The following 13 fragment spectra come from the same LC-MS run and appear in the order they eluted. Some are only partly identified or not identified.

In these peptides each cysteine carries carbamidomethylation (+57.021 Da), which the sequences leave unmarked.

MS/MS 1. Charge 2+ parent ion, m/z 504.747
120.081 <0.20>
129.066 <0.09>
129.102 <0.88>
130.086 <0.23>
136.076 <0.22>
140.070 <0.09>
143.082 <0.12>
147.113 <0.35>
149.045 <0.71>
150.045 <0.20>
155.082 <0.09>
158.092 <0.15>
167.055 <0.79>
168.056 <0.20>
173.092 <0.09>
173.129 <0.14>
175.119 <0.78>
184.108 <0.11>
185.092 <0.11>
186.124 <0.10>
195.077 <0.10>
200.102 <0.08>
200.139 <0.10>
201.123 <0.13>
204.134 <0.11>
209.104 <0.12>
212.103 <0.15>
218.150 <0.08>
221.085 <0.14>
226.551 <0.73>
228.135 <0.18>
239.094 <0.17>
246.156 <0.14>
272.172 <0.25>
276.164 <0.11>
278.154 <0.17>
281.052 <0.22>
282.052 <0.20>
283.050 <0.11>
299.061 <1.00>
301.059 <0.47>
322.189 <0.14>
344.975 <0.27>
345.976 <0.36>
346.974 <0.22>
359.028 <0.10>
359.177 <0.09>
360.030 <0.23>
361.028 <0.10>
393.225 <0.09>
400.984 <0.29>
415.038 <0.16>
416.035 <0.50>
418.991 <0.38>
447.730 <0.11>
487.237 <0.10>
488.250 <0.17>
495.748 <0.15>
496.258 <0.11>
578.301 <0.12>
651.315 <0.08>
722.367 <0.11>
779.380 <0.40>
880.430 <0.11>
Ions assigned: 175.12 -> y1; 246.16 -> y2; 393.23 -> y3; 578.30 -> y5; 722.37 -> y7; 779.38 -> y8; 880.43 -> y9; 158.09 -> y1-NH3; 212.10 -> b2-H2O; 495.75 -> precursor-H2O++; 120.08 -> F immonium
Possible identities:
#1 QTGGSGQFAR: 0.95
Elemental formula: C41H65N15O15 | Matched intensity: 16% | Order taken from the database: G4-S5, G6-Q7

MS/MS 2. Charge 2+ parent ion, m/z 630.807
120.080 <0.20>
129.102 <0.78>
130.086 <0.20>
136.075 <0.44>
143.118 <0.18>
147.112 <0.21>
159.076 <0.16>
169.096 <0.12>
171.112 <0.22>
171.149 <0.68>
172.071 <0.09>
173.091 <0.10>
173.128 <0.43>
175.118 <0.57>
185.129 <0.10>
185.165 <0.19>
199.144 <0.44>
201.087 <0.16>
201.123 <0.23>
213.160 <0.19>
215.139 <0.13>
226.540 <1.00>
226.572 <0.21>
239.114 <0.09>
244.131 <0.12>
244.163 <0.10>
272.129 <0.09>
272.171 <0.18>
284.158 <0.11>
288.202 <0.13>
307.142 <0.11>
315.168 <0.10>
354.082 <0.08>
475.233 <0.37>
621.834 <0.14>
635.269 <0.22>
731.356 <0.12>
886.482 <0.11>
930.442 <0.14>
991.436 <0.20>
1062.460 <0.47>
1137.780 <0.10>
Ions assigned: 147.11 -> y1; 307.14 -> y2; 475.23 -> y4; 635.27 -> y5; 991.44 -> y8; 1062.46 -> y9; 199.14 -> b2; 129.10 -> y1-H2O; 130.09 -> y1-NH3; 171.15 -> a2
Possible identities:
#1 VVADLQCPACK: 0.95
Elemental formula: C52H89N15O17S2 | Matched intensity: 37% | Order taken from the database: D4-Q6, P8-A9

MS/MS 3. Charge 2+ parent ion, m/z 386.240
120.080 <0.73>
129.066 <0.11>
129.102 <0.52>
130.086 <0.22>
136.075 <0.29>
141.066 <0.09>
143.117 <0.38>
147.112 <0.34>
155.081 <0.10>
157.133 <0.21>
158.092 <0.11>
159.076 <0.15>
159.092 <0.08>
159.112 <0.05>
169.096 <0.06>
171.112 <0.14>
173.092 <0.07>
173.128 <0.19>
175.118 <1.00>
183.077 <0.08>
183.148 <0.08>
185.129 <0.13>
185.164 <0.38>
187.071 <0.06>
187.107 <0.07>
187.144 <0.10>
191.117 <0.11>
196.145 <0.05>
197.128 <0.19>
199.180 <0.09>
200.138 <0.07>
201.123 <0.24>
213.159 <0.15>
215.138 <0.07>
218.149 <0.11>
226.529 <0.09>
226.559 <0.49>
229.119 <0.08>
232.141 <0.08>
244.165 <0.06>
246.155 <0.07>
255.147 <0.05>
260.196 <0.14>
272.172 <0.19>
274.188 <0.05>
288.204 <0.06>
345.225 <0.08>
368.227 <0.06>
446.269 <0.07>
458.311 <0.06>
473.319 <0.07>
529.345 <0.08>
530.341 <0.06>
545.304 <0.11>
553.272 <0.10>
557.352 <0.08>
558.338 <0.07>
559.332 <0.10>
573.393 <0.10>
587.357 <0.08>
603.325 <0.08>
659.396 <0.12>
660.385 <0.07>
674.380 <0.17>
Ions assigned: nothing assigned
Possible identities: no confident match

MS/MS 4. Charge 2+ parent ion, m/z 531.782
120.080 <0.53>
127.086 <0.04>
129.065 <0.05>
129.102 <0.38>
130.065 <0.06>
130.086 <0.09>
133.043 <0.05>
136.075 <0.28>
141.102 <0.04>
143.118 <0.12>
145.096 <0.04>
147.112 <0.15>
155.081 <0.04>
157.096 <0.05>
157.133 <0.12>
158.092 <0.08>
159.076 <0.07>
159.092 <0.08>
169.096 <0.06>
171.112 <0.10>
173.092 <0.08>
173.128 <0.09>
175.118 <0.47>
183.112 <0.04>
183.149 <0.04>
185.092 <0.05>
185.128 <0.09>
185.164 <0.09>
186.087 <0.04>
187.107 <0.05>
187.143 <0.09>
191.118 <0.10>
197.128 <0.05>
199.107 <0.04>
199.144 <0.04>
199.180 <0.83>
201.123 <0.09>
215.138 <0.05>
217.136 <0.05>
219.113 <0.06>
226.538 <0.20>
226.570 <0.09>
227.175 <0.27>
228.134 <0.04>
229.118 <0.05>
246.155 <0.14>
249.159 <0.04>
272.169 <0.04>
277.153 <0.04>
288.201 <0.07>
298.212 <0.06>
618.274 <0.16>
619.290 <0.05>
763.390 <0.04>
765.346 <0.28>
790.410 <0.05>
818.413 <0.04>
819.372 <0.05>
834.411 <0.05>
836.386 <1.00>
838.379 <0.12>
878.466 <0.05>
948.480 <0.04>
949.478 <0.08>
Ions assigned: 175.12 -> y1; 246.16 -> y2; 618.27 -> y5; 765.35 -> y6; 836.39 -> y7; 949.48 -> y8; 227.18 -> b2; 298.21 -> b3; 158.09 -> y1-NH3; 199.18 -> a2; 157.13 -> IA-CO internal; 185.13 -> IA internal; 191.12 -> AF-CO internal; 219.11 -> AF internal; 120.08 -> F immonium
Possible identities:
#1 LIAFNEEAR: 0.45
#2 IIAFNEEAR: 0.45
These differ only by I and L, which have the same mass.

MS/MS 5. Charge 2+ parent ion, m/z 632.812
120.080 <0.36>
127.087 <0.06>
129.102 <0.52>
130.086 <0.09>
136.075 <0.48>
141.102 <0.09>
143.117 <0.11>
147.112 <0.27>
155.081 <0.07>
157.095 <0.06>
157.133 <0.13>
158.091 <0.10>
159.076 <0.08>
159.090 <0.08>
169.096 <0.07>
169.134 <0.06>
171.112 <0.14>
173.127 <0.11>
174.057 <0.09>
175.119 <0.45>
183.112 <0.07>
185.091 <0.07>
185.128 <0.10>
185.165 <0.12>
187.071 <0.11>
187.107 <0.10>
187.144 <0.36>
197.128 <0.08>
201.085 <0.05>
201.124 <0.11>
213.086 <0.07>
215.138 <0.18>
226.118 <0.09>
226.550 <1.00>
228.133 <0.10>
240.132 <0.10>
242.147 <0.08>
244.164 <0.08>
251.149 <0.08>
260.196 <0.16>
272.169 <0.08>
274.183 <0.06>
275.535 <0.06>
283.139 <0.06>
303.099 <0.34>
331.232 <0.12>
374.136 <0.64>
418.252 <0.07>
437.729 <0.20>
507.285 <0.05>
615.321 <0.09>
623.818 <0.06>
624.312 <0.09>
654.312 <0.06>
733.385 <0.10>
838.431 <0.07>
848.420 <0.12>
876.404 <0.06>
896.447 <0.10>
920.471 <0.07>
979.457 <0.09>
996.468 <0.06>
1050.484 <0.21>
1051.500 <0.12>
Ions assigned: nothing assigned
Possible identities: unknown

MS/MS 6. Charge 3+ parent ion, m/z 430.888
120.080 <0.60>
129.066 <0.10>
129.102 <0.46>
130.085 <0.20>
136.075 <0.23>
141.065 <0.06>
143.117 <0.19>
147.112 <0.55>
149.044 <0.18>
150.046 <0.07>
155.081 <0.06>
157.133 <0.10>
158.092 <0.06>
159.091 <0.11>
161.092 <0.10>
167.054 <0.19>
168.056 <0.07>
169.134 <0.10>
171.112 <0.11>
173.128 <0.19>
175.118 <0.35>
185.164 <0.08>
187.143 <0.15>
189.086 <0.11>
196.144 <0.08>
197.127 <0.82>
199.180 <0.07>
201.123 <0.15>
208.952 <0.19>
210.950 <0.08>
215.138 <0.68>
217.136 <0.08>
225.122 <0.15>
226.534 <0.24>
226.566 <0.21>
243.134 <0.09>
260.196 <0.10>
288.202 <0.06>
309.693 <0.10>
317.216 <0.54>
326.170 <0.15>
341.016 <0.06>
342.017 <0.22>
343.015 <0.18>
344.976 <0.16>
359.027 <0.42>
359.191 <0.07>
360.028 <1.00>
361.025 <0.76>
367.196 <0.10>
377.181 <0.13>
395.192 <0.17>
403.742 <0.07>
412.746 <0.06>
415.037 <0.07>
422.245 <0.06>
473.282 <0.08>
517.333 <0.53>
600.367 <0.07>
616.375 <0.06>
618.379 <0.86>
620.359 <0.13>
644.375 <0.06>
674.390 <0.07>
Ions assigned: nothing assigned
Possible identities: no peptide assigned

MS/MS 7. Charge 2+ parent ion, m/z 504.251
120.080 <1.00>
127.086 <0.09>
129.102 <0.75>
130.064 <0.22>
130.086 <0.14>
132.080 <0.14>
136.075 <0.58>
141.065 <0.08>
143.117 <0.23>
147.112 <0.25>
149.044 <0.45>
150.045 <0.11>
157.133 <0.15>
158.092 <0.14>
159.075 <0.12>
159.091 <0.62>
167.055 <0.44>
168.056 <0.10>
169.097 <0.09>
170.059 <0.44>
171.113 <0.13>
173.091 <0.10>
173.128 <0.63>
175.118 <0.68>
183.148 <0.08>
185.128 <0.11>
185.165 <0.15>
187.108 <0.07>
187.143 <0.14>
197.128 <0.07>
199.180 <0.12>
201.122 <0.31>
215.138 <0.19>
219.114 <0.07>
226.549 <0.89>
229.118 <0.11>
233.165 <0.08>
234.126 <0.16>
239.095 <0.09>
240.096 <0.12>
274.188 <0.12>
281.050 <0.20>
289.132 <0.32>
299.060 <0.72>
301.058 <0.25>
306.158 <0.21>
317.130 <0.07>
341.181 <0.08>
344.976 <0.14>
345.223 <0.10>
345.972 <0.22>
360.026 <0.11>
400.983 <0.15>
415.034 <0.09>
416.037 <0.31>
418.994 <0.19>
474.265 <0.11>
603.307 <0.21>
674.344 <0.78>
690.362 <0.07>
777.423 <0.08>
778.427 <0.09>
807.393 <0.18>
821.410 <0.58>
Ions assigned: 175.12 -> y1; 274.19 -> y2; 345.22 -> y3; 474.27 -> y4; 603.31 -> y5; 674.34 -> y6; 821.41 -> y7; 158.09 -> y1-NH3; 306.16 -> a2; 120.08 -> F immonium; 159.09 -> W immonium
Possible identities:
#1 WFAEEAVR: 0.98
Elemental formula: C47H66N12O13 | Matched intensity: 29% | Order taken from the database: none

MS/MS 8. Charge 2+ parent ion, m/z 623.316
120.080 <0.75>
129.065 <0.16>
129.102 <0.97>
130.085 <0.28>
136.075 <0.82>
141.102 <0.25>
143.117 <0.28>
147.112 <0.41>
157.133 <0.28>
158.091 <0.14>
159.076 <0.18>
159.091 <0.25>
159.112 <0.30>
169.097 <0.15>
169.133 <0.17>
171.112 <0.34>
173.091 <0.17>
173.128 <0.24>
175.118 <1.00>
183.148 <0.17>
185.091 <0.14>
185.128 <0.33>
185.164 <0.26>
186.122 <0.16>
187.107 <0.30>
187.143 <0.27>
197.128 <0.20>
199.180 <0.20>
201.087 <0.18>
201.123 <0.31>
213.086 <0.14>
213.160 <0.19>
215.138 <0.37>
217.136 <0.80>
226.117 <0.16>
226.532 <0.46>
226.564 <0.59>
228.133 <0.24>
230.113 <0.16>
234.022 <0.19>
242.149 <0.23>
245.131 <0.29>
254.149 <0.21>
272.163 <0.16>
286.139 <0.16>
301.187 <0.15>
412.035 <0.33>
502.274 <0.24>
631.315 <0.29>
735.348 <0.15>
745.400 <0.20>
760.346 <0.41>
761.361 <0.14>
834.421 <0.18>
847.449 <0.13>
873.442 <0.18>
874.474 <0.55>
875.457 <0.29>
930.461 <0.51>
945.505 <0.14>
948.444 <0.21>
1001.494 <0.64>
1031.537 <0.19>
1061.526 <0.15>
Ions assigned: 175.12 -> y1; 631.32 -> y6; 760.35 -> y7; 873.44 -> y8; 930.46 -> y9; 1001.49 -> y10; 245.13 -> b2; 158.09 -> y1-NH3; 217.14 -> a2; 242.15 -> LAG internal
Possible identities:
#1 MLAGLEDVNAGR: 0.90
Elemental formula: C51H88N16O18S | Matched intensity: 24% | Order taken from the database: M1-L2, D7-G11

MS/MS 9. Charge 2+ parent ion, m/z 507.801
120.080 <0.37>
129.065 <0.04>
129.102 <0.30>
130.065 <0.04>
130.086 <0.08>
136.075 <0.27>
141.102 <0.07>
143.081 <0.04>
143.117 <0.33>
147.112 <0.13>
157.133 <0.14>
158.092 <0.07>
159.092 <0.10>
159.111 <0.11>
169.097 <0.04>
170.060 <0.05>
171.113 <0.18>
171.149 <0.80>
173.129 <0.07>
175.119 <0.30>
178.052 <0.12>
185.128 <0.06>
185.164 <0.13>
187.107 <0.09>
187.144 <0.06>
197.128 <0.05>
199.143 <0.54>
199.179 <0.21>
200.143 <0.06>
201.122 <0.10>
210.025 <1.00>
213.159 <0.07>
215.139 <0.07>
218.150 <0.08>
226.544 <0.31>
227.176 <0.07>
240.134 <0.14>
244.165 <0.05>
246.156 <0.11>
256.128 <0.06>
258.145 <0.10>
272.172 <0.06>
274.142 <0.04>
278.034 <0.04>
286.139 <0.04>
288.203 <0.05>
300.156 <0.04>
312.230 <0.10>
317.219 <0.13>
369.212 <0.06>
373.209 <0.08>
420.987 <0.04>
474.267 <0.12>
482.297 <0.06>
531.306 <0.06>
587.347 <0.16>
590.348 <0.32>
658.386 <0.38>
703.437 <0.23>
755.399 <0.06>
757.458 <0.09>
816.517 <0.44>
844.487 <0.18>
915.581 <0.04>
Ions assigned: 175.12 -> y1; 246.16 -> y2; 474.27 -> y4; 587.35 -> y5; 658.39 -> y6; 757.46 -> y7; 844.49 -> y8; 171.11 -> b2; 258.15 -> b3; 158.09 -> y1-NH3; 240.13 -> b3-H2O; 143.12 -> a2; 300.16 -> VEA internal
Possible identities:
#1 GLSVALVEAR: 0.98
Elemental formula: C44H79N13O14 | Matched intensity: 22% | Order taken from the database: G1-L2, V7-E8
Apparently also in the isolation window: VVLISSVVAK/2 at m/z 507.83, with 147.11 -> y1; 199.14 -> b2; 218.15 -> y2; 312.23 -> b3; 317.22 -> y3; 590.35 -> y6; 703.44 -> y7; 816.52 -> y8; 915.58 -> y9

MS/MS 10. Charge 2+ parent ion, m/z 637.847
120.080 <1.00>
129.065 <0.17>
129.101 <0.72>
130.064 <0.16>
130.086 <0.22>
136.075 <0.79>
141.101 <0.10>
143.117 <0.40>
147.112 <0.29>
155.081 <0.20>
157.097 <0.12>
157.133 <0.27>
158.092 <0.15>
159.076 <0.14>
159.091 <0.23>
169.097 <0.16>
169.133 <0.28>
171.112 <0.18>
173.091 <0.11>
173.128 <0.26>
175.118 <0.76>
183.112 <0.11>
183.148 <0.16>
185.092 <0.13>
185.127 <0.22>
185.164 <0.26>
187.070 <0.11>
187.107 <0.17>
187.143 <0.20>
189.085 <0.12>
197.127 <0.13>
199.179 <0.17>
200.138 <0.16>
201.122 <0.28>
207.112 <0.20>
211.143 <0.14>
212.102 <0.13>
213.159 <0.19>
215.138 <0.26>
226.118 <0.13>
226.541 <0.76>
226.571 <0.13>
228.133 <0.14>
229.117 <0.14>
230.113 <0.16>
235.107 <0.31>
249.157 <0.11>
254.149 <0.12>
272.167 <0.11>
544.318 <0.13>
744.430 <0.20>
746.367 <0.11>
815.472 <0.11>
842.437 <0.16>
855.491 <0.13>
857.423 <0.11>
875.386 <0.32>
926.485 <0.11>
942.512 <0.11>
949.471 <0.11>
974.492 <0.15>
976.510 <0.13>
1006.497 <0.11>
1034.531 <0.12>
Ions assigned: nothing assigned
Possible identities: unknown

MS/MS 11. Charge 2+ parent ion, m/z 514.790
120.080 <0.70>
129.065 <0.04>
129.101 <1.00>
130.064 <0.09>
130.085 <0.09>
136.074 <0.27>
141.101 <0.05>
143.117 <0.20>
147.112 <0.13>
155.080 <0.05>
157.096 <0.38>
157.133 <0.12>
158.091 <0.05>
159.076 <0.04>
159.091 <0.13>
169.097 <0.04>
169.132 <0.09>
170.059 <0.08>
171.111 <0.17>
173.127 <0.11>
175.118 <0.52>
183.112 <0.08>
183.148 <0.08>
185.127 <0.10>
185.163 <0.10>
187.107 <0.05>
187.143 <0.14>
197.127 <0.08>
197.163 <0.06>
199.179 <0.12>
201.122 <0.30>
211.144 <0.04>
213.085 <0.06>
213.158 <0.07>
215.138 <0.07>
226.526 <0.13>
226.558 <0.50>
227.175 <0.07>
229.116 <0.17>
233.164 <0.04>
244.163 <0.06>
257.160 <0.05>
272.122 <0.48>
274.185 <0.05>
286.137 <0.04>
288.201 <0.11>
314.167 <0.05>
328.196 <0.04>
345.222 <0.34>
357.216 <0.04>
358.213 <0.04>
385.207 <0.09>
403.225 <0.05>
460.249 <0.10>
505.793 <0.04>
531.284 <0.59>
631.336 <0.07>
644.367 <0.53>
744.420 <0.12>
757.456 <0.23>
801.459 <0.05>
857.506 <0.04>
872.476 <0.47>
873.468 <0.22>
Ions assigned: nothing assigned
Possible identities: unassigned

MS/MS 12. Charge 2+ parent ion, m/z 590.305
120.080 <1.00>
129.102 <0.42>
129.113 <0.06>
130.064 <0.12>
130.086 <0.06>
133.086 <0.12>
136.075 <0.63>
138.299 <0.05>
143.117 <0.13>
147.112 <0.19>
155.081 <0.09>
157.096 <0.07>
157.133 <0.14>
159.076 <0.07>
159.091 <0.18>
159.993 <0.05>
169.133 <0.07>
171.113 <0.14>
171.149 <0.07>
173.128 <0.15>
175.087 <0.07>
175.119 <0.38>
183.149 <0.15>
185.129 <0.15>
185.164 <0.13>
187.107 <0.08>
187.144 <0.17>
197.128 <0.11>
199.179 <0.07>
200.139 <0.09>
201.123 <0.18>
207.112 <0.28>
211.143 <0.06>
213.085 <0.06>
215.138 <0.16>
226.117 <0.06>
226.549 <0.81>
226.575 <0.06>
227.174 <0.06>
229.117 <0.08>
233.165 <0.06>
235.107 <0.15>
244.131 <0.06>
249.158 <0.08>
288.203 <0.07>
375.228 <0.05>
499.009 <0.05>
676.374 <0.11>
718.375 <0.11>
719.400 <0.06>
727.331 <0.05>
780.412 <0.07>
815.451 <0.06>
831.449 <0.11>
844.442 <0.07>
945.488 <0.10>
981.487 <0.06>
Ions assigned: 175.12 -> y1; 288.20 -> y2; 375.23 -> y3; 718.38 -> y6; 831.45 -> y7; 945.49 -> y8; 235.11 -> b2; 207.11 -> a2; 120.08 -> F immonium; 129.11 -> R immonium
Possible identities:
#1 SFNLDDLSLR: 0.75

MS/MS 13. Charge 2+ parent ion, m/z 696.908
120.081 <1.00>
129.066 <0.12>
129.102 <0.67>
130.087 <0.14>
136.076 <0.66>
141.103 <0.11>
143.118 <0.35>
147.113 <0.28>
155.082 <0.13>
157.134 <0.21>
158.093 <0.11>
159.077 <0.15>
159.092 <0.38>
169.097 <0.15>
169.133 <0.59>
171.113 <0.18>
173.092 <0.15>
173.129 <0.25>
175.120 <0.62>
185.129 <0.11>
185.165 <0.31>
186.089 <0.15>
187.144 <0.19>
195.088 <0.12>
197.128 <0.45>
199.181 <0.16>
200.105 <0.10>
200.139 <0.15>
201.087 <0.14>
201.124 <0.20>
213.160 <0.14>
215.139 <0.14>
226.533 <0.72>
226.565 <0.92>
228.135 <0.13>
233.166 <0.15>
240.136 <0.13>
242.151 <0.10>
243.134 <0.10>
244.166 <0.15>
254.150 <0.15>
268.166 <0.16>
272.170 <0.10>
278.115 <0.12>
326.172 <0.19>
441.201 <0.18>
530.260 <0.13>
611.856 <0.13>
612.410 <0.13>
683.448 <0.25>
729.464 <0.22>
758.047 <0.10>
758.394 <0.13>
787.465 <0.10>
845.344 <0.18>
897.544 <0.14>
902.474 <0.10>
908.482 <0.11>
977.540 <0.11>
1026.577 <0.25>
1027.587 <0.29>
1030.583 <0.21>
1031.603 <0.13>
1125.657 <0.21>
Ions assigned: 147.11 -> y1; 612.41 -> y6; 683.45 -> y7; 897.54 -> y9; 1026.58 -> y10; 1125.66 -> y11; 611.86 -> y12++; 171.11 -> b2; 268.17 -> b3; 129.10 -> y1-H2O; 130.09 -> y1-NH3; 143.12 -> a2; 1027.59 -> y10 M+1
Possible identities:
#1 GLPVEDVAPAALLK: 0.90
Elemental formula: C64H109N15O19 | Matched intensity: 21% | Order taken from the database: G1-L2, D6-V7, P9-L13

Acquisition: Recorded for this sample: material: tomb wall material. The proteins had been digested by trypsin. For these measurements the instrument was Orbitrap Exploris 480.